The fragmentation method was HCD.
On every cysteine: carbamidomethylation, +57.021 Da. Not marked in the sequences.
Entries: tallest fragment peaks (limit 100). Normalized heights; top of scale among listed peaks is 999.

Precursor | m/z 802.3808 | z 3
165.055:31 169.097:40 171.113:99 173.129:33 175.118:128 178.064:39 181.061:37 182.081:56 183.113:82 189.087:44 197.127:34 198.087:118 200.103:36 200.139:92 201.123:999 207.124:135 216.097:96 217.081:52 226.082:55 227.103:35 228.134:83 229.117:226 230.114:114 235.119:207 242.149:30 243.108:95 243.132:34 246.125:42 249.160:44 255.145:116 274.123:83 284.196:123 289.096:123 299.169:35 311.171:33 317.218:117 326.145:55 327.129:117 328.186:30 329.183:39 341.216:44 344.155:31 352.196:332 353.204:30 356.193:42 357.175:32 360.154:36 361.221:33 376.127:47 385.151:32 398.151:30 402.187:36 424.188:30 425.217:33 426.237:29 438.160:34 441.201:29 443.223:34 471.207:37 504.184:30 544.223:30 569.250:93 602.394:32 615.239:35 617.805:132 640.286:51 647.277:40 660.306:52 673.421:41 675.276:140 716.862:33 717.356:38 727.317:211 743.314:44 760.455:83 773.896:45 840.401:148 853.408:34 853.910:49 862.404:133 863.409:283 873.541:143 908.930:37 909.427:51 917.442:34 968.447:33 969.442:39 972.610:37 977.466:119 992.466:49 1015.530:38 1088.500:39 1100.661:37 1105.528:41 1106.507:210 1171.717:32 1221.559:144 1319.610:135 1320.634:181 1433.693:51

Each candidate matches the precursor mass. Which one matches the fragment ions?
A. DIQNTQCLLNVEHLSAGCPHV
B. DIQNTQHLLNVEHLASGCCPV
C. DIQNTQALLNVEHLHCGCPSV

Result: A, DIQNTQCLLNVEHLSAGCPHV. The counts of b and y ions that match are 14 for A, 4 for B and 4 for C.

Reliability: 0.99
Peaks accounted for:
internal SAG-H2O: 198.087
a2+: 201.123
internal SAG: 216.097
b2+: 229.117
y2+: 255.145
internal AGC: 289.096
internal QNT-H2O: 326.145
a3+: 329.183
internal LLN: 341.216
internal QNT: 344.155
y3+: 352.196
internal IQN: 356.193
b3+: 357.175
internal SAGC: 376.127
internal NTQC: 504.184
y5+: 569.250
y6+: 640.286
y12++: 660.306
y7+: 727.317
y8+: 840.401
y15++: 853.408
y15++ M+1: 853.910
y16-NH3++: 908.930
y16-NH3++ M+1: 909.427
y16++: 917.442
y9+: 977.466
y10-H2O+: 1088.500
y10+: 1106.507
y12+: 1319.610